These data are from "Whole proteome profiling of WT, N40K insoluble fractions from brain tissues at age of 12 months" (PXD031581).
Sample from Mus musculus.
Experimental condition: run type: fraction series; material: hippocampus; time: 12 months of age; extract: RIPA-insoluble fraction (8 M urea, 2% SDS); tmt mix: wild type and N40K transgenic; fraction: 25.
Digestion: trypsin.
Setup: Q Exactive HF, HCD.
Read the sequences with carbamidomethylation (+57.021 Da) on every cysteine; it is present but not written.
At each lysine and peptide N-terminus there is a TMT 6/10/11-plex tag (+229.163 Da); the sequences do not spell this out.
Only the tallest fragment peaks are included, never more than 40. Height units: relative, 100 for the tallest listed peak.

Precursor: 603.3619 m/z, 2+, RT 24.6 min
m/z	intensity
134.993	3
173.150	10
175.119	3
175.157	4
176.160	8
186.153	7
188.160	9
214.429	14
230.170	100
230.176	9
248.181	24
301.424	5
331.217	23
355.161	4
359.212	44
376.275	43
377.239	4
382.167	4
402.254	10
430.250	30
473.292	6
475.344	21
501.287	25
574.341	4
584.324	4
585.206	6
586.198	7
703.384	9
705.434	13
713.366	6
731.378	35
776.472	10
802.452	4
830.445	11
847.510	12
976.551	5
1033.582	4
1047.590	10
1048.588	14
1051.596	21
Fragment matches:
376.275	y1
475.344	y2
705.434	y4
776.472	y5
847.510	y6
359.212	b1
430.250	b2
501.287	b3
731.378	b5
830.445	b6
584.324	b4-H2O
713.366	b5-H2O
331.217	a1
402.254	a2
473.292	a3
703.384	a5
802.452	a6
230.170	whole tag
Potential peptides:
- EAATEVK [0.95]
Chemical formula: C47[13C]8H94N10[15N]2O17; Error: +1.9 ppm; Bond coverage: 5 of 6; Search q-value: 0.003; Protein's organism: Mus musculus; Neutral mass: 1204.709 Da; Residues the ladder does not order: T4-E5